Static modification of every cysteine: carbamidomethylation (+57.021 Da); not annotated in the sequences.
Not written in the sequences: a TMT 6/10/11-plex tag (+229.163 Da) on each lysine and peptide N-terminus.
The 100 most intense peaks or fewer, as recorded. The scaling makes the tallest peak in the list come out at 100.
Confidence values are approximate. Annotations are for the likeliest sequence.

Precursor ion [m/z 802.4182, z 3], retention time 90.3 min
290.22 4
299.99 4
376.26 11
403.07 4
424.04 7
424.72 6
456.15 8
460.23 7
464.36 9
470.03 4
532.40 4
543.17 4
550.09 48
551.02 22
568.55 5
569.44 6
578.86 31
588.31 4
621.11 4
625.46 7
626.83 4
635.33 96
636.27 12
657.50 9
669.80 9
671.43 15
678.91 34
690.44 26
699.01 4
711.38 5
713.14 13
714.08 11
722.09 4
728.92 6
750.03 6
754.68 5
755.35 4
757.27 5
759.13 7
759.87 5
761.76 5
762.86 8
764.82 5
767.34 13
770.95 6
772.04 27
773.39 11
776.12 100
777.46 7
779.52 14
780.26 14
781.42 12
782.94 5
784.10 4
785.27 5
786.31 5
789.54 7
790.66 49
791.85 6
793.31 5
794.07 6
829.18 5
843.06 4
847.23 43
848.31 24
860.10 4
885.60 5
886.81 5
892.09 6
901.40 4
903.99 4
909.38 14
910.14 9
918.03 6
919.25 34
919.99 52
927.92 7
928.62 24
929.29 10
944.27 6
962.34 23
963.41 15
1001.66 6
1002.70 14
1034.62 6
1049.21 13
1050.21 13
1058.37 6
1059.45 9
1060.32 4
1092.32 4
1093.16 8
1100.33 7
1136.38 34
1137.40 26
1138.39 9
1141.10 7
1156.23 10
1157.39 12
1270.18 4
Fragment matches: 635.33 = b10++; 550.09 = y4+; 847.23 = y7+; 919.25 = b16-H2O++; 1136.38 = y10+; 678.91 = b11++; 578.86 = b9++; 1137.40 = y10+ 13C; 848.31 = y7+ 13C; 928.62 = b16++; 962.34 = y8+; 551.02 = y4+ 13C; 671.43 = b4+; 963.41 = y8+ 13C; 780.26 = b13++; 1049.21 = y9+; 713.14 = b12-H2O++; 669.80 = b11-H2O++; 456.15 = b2+; 944.27 = y8-H2O+; 754.68 = y14++; 711.38 = y13++; 403.07 = y3+; 543.17 = b3+
Top hit: LLSQEPSN[Deamidated]GISSDPTVFLDR
How sure: possible
Neutral mass: 2404.233 Da

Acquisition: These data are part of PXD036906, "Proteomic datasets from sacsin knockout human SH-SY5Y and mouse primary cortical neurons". Organism: Mus musculus. enzyme=trypsin. Peptides were fragmented with CID. Fragment masses are of low resolution, good to about 0.5 m/z.